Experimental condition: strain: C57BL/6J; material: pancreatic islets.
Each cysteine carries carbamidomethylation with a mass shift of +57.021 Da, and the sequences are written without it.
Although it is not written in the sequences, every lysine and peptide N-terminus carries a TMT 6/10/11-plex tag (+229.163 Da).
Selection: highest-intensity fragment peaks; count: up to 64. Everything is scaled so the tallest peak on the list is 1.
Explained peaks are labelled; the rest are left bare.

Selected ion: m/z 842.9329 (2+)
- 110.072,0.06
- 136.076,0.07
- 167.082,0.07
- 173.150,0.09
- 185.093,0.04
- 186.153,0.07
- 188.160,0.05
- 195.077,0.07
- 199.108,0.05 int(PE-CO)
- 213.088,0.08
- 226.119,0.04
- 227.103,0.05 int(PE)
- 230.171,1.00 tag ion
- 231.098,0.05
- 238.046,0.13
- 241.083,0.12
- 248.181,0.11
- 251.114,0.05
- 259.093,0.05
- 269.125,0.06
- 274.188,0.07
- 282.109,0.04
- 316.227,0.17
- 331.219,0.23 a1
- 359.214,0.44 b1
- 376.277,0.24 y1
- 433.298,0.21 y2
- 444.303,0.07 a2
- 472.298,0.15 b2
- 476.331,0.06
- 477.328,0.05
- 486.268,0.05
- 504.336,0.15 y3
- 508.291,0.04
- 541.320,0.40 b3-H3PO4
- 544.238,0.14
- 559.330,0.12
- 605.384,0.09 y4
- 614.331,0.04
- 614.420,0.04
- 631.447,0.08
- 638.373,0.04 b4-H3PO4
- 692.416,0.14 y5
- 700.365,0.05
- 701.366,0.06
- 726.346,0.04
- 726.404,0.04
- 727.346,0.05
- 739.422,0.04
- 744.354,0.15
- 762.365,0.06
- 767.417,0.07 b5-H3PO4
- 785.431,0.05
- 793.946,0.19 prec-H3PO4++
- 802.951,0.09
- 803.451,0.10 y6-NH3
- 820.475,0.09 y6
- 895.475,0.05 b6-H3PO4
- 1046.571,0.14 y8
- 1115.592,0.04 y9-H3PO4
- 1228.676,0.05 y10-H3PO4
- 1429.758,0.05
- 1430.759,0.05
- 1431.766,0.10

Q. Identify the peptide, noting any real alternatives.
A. ELS[+79.9663]PEQSTAGK (confidence 99%)